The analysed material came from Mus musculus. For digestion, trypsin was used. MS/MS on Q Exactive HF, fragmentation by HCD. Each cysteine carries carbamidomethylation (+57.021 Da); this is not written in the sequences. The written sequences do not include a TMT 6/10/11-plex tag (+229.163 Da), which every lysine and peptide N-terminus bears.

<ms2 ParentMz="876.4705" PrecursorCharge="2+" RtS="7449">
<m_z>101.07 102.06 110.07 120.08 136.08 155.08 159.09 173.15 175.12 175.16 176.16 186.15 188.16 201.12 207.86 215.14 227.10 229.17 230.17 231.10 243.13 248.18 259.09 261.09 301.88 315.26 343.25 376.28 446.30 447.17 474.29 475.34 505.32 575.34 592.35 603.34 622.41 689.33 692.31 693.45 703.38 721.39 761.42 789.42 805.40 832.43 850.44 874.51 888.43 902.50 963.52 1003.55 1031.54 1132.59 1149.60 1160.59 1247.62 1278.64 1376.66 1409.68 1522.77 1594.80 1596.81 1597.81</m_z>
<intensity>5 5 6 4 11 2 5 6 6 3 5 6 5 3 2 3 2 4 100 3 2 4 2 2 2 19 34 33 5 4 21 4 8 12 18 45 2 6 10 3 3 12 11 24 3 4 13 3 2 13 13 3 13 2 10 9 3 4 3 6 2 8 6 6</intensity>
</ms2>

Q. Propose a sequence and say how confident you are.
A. LMEWLEESEK (99%)

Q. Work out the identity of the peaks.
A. {"imm(E)": 102.06, "imm(W)": 159.09, "LE-CO internal": 215.14, "whole tag": 230.17, "EE-CO internal": 231.10, "LE internal": 243.13, "EE internal": 259.09, "ME internal": 261.09, "a(1)+": 315.26, "b(1)+": 343.25, "y(1)+": 376.28, "a(2)+": 446.30, "MEW internal": 447.17, "b(2)+": 474.29, "y(2)+": 505.32, "a(3)+": 575.34, "y(3)+": 592.35, "b(3)+": 603.34, "y(4)-H2O+": 703.38, "y(4)+": 721.39, "a(4)+": 761.42, "b(4)+": 789.42, "y(5)-H2O+": 832.43, "y(5)+": 850.44, "a(5)+": 874.51, "b(5)+": 902.50, "y(6)+": 963.52, "a(6)+": 1003.55, "b(6)+": 1031.54, "a(7)+": 1132.59, "y(7)+": 1149.60, "b(7)+": 1160.59, "b(8)+": 1247.62, "y(8)+": 1278.64, "b(9)+": 1376.66, "y(9)+": 1409.68}

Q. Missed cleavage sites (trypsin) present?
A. Missed cleavages: none.

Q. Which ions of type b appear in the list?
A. b1, b2, b3, b4, b5, b6, b7, b8 and b9.

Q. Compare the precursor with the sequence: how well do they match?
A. The calculated m/z equals 876.4681; accordingly, the error equals +2.7 ppm.